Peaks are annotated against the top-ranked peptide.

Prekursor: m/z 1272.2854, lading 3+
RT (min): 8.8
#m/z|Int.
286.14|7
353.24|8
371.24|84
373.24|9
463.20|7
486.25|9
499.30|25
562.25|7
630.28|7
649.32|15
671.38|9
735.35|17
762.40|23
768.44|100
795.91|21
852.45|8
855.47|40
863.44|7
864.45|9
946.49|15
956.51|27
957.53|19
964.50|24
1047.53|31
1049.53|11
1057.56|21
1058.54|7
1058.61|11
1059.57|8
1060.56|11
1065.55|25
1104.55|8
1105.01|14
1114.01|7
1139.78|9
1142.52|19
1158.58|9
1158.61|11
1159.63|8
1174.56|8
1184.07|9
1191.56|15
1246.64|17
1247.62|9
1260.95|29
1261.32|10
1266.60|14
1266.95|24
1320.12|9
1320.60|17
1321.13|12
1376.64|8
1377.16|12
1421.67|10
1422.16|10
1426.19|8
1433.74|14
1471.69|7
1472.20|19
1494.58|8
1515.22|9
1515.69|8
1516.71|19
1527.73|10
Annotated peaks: [(768.44, "y7"), (371.24, "y3"), (855.47, "y8"), (1047.53, "b10-18"), (956.51, "y9"), (1065.55, "b10"), (499.30, "y4"), (964.50, "b9"), (762.40, "b7"), (1057.56, "y10"), (649.32, "b6"), (946.49, "b9-18"), (1433.74, "y14"), (1266.60, "prec-17(3+)"), (1158.61, "y11"), (486.25, "b5"), (671.38, "y6"), (1426.19, "y28(2+)"), (863.44, "b8"), (286.14, "internal LDG")]
Best candidate: SLDGLYLTTTPQSDTDDTSTLGVSTSTTTSPATQPVR
Probability: 0.90
Mods: none
Elemental formula: C159H260N42O66
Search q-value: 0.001
Protein match: Uncharacterized protein (CHGG_01393, Q2HEG1)
Residues: 39-75
Neutral mass: 3813.834 Da

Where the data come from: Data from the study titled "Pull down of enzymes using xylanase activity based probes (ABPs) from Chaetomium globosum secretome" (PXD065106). organism=Chaetomium globosum. Recorded for this sample: material: secretome; medium: Mandels medium with 10 g/L arabinoxylan; extract: streptavidin bead pull-down, tryptic digest. The enzyme used for digestion was trypsin. Instrument for these spectra: timsTOF HT.